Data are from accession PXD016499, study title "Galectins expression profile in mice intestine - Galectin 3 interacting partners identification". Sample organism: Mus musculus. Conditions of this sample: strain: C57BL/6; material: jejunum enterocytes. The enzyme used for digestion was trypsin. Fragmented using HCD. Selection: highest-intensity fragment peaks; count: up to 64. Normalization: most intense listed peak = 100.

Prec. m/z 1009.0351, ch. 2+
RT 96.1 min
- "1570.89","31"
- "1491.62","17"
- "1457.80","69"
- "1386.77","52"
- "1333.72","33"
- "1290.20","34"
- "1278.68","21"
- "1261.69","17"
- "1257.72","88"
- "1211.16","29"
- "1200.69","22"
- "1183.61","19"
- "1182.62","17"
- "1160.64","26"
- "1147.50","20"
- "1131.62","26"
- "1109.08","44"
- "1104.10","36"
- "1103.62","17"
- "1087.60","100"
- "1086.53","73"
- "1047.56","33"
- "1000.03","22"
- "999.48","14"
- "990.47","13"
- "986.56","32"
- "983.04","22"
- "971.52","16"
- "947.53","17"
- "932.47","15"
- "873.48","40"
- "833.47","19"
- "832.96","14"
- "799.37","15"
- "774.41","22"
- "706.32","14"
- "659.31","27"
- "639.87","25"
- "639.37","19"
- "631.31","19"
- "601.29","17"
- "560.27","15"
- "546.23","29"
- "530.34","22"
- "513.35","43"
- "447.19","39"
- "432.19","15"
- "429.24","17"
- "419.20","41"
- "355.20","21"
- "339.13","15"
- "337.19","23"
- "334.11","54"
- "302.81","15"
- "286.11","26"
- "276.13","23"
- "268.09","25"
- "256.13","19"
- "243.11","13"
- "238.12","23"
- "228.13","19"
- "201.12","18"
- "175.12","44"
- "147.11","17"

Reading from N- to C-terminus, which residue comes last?
Arginine, i.e. R.

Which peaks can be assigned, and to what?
{"y1": 175.12, "b3": 334.11, "a4": 419.20, "b4": 447.19, "y4": 530.34, "b5": 560.27, "b6": 631.31, "y6": 774.41, "b8-18": 799.37, "y15-18(2+)": 833.47, "y7": 873.48, "y8": 986.56, "parent-18(2+)": 1000.03, "y9": 1087.60, "y10": 1200.69, "y11": 1257.72, "y12": 1386.77, "y13": 1457.80, "y14": 1570.89}

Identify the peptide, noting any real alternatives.
MSDILAEGITIVEDINKR
Est. probability: 0.99

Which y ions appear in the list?
y1, y4, y6, y7, y8, y9, y10, y11, y12, y13 and y14.